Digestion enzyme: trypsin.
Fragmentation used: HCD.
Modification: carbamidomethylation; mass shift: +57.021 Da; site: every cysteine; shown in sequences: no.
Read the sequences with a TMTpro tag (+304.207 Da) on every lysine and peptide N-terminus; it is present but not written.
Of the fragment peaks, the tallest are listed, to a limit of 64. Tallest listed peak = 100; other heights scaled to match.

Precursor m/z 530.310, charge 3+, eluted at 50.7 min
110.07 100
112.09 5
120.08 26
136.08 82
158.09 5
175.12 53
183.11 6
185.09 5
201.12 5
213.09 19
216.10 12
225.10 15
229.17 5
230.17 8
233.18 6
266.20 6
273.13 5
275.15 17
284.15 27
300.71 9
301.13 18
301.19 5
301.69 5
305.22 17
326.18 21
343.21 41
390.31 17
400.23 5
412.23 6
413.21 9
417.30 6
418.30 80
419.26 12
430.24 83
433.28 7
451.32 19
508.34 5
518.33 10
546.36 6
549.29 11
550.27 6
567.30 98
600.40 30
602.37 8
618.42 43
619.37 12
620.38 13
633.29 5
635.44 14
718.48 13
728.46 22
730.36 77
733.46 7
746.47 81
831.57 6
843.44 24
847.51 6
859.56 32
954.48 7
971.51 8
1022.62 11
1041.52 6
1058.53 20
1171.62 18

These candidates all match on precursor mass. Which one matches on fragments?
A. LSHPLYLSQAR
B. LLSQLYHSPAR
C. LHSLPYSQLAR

Option B: LLSQLYHSPAR. A count of matched b and y ions gives 3 for A, 15 for B and 3 for C.

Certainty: secure, 99%
Explained peaks:
| m/z | ion |
|---|---|
| 175.12 | y(1) |
| 343.21 | y(3) |
| 430.24 | y(4) |
| 567.30 | y(5) |
| 284.15 | y(5) 2+ |
| 730.36 | y(6) |
| 843.44 | y(7) |
| 971.51 | y(8) |
| 1058.53 | y(9) |
| 1171.62 | y(10) |
| 418.30 | b(1) |
| 618.42 | b(3) |
| 746.47 | b(4) |
| 859.56 | b(5) |
| 1022.62 | b(6) |
| 158.09 | y(1)-NH3 |
| 326.18 | y(3)-NH3 |
| 412.23 | y(4)-H2O |
| 413.21 | y(4)-NH3 |
| 549.29 | y(5)-H2O |
| 550.27 | y(5)-NH3 |
| 275.15 | y(5)-H2O 2+ |
| 954.48 | y(8)-NH3 |
| 1041.52 | y(9)-NH3 |
| 600.40 | b(3)-H2O |
| 728.46 | b(4)-H2O |
| 390.31 | a(1) |
| 718.48 | a(4) |
| 831.57 | a(5) |
| 183.11 | internal LS-H2O |
| 185.09 | internal SP |
| 201.12 | internal LS |
| 216.10 | internal SQ |
| 225.10 | internal HS |
| 273.13 | internal YH-CO |
| 301.13 | internal YH |
| 110.07 | imm. H |
| 112.09 | imm. R-NH3 |
| 136.08 | imm. Y |
| 305.22 | whole tag |